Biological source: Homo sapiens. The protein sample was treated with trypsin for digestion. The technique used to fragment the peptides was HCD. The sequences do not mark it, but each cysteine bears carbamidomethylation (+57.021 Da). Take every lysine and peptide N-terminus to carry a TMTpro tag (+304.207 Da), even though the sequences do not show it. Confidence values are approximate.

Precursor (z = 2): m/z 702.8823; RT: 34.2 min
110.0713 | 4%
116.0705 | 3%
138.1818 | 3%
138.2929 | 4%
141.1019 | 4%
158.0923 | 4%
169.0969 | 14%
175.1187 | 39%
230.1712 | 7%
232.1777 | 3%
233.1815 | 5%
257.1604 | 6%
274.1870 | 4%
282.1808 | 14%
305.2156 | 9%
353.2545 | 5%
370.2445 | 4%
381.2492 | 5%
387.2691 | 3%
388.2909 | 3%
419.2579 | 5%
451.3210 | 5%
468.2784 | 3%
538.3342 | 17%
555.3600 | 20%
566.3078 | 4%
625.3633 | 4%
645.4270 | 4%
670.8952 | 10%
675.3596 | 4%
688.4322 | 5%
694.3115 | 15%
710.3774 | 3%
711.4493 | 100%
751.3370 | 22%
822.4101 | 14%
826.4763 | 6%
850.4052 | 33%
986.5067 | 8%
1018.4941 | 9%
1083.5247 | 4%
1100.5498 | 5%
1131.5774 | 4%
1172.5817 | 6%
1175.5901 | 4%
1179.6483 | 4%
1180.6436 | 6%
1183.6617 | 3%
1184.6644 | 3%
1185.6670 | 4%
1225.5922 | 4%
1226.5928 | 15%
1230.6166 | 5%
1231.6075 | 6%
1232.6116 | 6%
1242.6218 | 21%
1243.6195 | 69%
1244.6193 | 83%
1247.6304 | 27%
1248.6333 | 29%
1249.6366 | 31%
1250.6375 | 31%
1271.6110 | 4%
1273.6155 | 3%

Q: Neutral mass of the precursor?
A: (m/z − 1.00728) × 2 = 1403.750 Da.

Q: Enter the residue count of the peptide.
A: Residue count: 10.

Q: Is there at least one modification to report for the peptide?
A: No.

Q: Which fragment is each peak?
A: 175.1187 is y1 +R; 274.1870 is y2 +V; 387.2691 is y3 +L; 555.3600 is y5 +PA; 711.4493 is y7 +GV; 826.4763 is y8 +D; 986.5067 is y9 +C; 419.2579 is b1 +N; 694.3115 is b3 +CD; 751.3370 is b4 +G; 850.4052 is b5 +V; 1018.4941 is b7 +PA; 1131.5774 is b8 +L; 158.0923 is y1-NH3; 257.1604 is y2-NH3; 370.2445 is y3-NH3; 538.3342 is y5-NH3; 822.4101 is a5; 282.1808 is internal PAL; 381.2492 is internal VPAL; 305.2156 is tag ion

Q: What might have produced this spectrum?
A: NCDGVPALVR
Estimated confidence: 0.99

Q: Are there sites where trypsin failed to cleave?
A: None.

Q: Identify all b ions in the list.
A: b1, b3, b4, b5, b7 and b8.